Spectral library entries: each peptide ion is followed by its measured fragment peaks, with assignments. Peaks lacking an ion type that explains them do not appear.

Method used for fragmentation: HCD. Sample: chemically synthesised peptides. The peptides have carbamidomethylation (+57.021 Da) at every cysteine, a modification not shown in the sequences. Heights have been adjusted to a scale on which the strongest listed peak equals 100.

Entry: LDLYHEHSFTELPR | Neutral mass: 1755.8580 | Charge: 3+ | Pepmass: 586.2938
# mz	Relative intensity (%)	assignment
110.071	74	H immonium
120.081	32	F immonium
136.076	39	Y immonium
175.119	26	y1
201.123	57	a2
229.118	53	b2
231.096	7	internal TE
239.114	18	internal HE-CO
249.099	22	internal HE-H2O
255.145	37	y2-NH3
267.109	52	internal HE
272.171	39	y2
273.133	14	internal YH-CO
301.130	39	internal YH
342.202	8	b3
385.256	44	y3
414.213	22	internal LYH
430.172	24	internal YHE
484.754	12	y8-H2O 2+
493.757	8	y8 2+
514.298	33	y4
529.237	14	internal DLYH
543.260	11	internal LYHE
549.275	10	y9-H2O 2+
558.278	7	y9 2+
615.346	77	y5
617.804	10	y10-H2O 2+
618.304	11	y10-H2O 2+ 13C
626.808	50	y10 2+
699.335	8	y11-H2O 2+
708.338	27	y11 2+
762.414	50	y6
764.884	14	y12 2+
813.385	8	y13-H2O 2+
822.395	21	y13 2+
831.439	10	y7-H2O
849.447	87	y7
968.490	15	y8-H2O
986.506	100	y8
1097.536	15	y9-H2O
1115.549	64	y9
Confidence: 0.99

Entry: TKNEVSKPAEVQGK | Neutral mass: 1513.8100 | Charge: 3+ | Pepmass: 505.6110
# mz	Relative intensity (%)	assignment
129.102	46	y1-H2O
204.134	6	y2
212.139	4	b2-H2O
216.097	3	internal NE-CO
216.135	8	y4 2+
230.150	18	b2
244.093	8	internal NE
332.192	3	y3
343.160	6	internal NEV
344.194	4	b3
364.701	46	y7 2+
385.212	2	b7-H2O 2+
394.220	5	b7 2+
428.748	6	y8 2+
430.195	2	internal NEVS
431.261	3	y4
471.928	13	y13 3+
473.238	5	b4
499.609	17	precursor-H2O 3+
499.943	17	precursor-H2O 3+ 13C
521.798	10	y10 2+
560.307	2	y5
572.311	7	b5
577.811	2	y11-NH3 2+
586.324	10	y11 2+
631.341	7	y6
634.339	2	y12-H2O 2+
634.823	6	y12-NH3 2+
642.313	2	b6-NH3
643.341	100	y12 2+
659.334	8	b6
707.385	4	y13 2+
728.394	42	y7
787.433	9	b7
856.481	2	y8
943.515	7	y9
Confidence: 0.99

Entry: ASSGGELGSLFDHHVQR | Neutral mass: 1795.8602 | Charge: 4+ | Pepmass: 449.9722
# mz	Relative intensity (%)	assignment
120.081	5	F immonium
131.082	13	a2
145.061	6	internal SG
147.077	4	internal SS-CO
159.077	14	b2
171.113	3	internal LG
173.128	5	internal SL-CO
175.071	3	internal SS
175.119	5	y1
187.071	7	internal GE
201.124	3	internal SL
202.082	5	internal SGG
244.093	7	internal GGE
270.157	3	y4 2+
303.130	3	b4
303.177	5	y2
331.125	9	internal SGGE
338.686	17	y5 2+
351.187	3	y8 3+
380.196	3	y9 3+
396.200	10	y6 2+
399.204	5	y10 3+
402.246	7	y3
436.897	3	y11 3+
460.727	8	y7-H2O 2+
469.733	39	y7 2+
471.183	7	b6-H2O
489.194	9	b6
526.275	22	y8 2+
539.305	13	y4
560.790	5	y9-H2O 2+
569.792	27	y9 2+
589.297	25	y10-H2O 2+
598.302	100	y10 2+
645.838	8	y11-H2O 2+
654.844	33	y11 2+
676.365	9	y5
710.354	3	y12-H2O 2+
719.365	5	y12 2+
738.870	3	y13-H2O 2+
747.876	12	y13 2+
767.383	4	y14-H2O 2+
776.387	15	y14 2+
791.391	7	y6
938.462	5	y7
Confidence: 0.99

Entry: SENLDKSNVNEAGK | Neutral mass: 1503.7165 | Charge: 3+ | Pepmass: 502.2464
# mz	Relative intensity (%)	assignment
129.102	45	y1-H2O
130.087	9	y1-NH3
147.113	14	y1
186.124	10	y2-H2O
189.087	100	a2
199.072	4	b2-H2O
200.140	37	internal NL-CO
202.082	4	internal SN
204.134	36	y2
214.119	3	internal NV
216.098	3	internal EN-CO
217.082	45	b2
226.083	6	internal EN-H2O
228.135	14	internal NL
244.093	13	internal EN
244.129	12	internal DK
275.172	35	y3
301.150	3	internal SNV
315.130	6	internal NEA
331.124	9	b3
343.162	8	internal NLD
386.204	11	y4-H2O
404.215	13	y4
465.240	3	y9-NH3 2+
473.752	12	y9 2+
518.257	31	y5
522.263	4	y10-H2O 2+
522.755	5	y10-NH3 2+
531.266	14	y10 2+
587.808	7	y11 2+
617.328	12	y6
636.314	7	y12-NH3 2+
644.828	11	y12 2+
731.369	11	y7
800.396	3	y8-H2O
801.378	5	y8-NH3
818.401	33	y8
946.496	8	y9
1044.502	3	y10-NH3
1061.523	12	y10
Confidence: 0.99